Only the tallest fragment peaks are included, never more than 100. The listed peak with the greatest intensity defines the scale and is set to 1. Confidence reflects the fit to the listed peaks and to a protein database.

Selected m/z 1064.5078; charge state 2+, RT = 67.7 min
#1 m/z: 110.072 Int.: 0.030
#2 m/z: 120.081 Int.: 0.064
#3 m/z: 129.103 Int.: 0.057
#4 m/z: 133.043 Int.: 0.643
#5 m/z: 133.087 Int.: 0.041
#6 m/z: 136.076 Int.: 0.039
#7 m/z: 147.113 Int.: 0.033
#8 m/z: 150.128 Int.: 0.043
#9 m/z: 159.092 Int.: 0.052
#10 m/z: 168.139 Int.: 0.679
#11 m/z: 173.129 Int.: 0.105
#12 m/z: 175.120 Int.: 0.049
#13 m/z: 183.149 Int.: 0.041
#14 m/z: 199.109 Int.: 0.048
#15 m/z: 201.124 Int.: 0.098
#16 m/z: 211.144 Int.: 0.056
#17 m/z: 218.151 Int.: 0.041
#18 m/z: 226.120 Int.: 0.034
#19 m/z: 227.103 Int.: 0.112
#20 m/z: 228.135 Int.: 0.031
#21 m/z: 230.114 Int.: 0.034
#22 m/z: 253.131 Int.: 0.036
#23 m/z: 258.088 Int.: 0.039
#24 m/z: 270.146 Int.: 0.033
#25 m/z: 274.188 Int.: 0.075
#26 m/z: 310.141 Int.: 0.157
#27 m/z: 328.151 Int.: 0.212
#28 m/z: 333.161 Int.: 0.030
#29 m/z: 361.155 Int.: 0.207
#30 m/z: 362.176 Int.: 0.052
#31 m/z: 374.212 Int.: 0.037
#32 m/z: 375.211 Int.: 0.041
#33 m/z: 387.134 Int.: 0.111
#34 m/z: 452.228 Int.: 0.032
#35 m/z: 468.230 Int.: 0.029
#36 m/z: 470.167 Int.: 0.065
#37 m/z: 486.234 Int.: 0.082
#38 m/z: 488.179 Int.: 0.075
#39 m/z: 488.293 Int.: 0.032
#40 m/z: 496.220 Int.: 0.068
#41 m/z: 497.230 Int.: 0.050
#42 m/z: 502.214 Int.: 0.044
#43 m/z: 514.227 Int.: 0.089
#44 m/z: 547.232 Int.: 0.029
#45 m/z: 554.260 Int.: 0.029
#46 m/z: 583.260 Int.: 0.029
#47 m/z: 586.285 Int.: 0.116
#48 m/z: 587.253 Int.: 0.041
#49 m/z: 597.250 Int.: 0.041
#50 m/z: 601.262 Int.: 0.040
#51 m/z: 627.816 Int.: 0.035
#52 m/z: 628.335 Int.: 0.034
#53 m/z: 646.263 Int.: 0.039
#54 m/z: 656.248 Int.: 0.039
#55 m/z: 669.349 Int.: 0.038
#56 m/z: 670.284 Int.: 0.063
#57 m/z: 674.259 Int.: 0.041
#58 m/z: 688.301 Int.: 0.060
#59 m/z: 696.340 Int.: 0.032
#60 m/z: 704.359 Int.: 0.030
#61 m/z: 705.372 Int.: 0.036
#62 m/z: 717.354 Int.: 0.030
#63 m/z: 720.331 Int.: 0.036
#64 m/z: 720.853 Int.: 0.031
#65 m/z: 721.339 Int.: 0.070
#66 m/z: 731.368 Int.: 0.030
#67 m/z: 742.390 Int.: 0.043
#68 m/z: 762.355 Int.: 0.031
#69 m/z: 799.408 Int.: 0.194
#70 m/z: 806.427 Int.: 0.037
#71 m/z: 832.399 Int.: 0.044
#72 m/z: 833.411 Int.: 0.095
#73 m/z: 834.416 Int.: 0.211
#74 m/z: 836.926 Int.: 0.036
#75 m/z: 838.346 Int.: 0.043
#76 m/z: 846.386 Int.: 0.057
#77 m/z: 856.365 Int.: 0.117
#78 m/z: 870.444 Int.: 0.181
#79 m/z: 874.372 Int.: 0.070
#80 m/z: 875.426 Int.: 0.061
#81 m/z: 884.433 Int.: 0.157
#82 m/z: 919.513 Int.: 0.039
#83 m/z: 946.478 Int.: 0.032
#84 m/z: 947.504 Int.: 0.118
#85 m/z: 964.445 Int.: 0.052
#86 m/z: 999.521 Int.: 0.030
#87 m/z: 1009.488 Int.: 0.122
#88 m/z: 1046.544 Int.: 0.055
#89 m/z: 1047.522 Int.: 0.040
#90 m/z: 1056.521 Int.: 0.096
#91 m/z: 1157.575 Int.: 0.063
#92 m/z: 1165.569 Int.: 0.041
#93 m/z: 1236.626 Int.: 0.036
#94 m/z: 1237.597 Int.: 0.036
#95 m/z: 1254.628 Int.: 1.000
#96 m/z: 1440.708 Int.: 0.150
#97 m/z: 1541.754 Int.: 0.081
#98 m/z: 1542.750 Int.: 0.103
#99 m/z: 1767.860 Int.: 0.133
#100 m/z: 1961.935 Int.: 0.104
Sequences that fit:
1) SLC(cam)PETWPTWAGRPQDGVA - confident
Modifications: carbamidomethylation on C3; Chemical formula: C94H138N26O29S; Monoisotopic mass: 2126.9844 Da; Precursor error: +7.8 ppm; Intensity explained: 51%; Cleavages seen: 11 of 18; Organism: Homo sapiens; Observed mass: 2127.001 Da
Annotated peaks:
y12 1254.628
C(cam) immonium 133.043
internal-PET 328.151
b3 361.155
y8 799.408
y9 870.444
internal-PET-H2O 310.141
y13 1440.708
b7-H2O 856.365
y6 586.285
internal-C(cam)PE 387.134
a2 173.129
y14 isotope 1542.750
b2 201.124
y10 1056.521
internal-TWPT 486.234
y14 1541.754
b7 874.372
y11 1157.575
b6-H2O 670.284
b6 688.301
a7 846.386
W immonium 159.092
y17++ 964.445
y7 742.390
b5 587.253
internal-PTWAGR 669.349
y12-NH3 1237.597
y12-H2O 1236.626
y12++ 627.816
y13++ 720.853
y3-H2O 228.135
a3 333.161

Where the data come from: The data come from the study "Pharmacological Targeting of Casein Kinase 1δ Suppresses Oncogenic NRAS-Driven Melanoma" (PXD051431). The sample is from Homo sapiens. The sample: strain: SK-MEL-103; material: cells; treatment: bait: FLAG-S-NRAS Q61R; extract: tandem affinity purification (anti-FLAG then S-protein). The digesting enzyme was trypsin. Instrument: Q Exactive (fragmentation by HCD).